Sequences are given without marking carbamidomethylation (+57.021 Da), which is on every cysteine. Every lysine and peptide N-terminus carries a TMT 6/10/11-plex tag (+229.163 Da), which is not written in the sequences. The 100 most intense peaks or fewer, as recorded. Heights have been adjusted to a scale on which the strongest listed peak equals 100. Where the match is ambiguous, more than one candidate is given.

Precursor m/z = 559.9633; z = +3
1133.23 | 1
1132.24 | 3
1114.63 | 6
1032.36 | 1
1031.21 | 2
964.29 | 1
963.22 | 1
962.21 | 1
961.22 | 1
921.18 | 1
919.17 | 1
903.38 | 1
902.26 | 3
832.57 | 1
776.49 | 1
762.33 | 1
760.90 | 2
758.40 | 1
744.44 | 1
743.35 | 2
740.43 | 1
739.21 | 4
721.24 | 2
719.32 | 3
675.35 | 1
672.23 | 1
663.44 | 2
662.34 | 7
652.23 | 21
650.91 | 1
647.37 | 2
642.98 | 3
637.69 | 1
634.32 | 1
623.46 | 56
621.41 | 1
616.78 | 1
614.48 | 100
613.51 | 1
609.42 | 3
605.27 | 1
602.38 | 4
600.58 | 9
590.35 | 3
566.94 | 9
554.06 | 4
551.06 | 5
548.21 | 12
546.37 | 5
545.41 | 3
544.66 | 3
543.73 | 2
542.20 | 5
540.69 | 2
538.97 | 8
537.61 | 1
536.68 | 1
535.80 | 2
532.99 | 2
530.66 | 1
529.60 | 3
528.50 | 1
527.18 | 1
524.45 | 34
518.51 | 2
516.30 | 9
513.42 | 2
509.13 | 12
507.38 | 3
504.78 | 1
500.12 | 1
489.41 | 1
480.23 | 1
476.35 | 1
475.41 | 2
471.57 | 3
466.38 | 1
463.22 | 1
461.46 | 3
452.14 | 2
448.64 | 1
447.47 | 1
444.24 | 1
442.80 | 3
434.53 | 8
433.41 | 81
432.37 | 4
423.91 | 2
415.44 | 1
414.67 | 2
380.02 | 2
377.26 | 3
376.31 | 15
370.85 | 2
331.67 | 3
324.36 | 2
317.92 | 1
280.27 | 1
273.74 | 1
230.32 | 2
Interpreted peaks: 376.31: y1 | 377.26: y1 isotope | 432.37: b2 | 433.41: y2 | 434.53: y2 isotope | 442.80: b6-H2O 2+ | 516.30: b7 2+ | 546.37: y3 | 554.06: precursor-H2O 3+ | 566.94: b8 2+ | 614.48: b9-H2O 2+ | 623.46: b9 2+ | 647.37: y4 | 652.23: b4 | 739.21: b5 | 902.26: b6 | 903.38: b6 isotope
Putative IDs:
1) DSGYSYETIGK, 99%
Mods: only the fixed ones
Molecular formula: C69[13C]8H118N14[15N]2O25
Calculated mass: 1676.8663 Da
Precursor error: +1.0 ppm
Intensity explained: 61%
Bonds covered: 8 of 10
From protein: Microtubule-associated protein 1B (MAP1B, P46821)
Specificity: one end was not made by the enzyme

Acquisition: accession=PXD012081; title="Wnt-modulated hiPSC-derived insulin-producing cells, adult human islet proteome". organism=Homo sapiens. Experimental condition: run type: fraction series; material: hiPSC-derived pancreatic endocrine cells and adult pancreatic islets (mixed in TMT pool); extract: basic pH reversed-phase peptide fraction. enzyme=trypsin. Spectra were recorded on Orbitrap Fusion using CID fragmentation. MS2 resolution: low (0.5 m/z tolerance).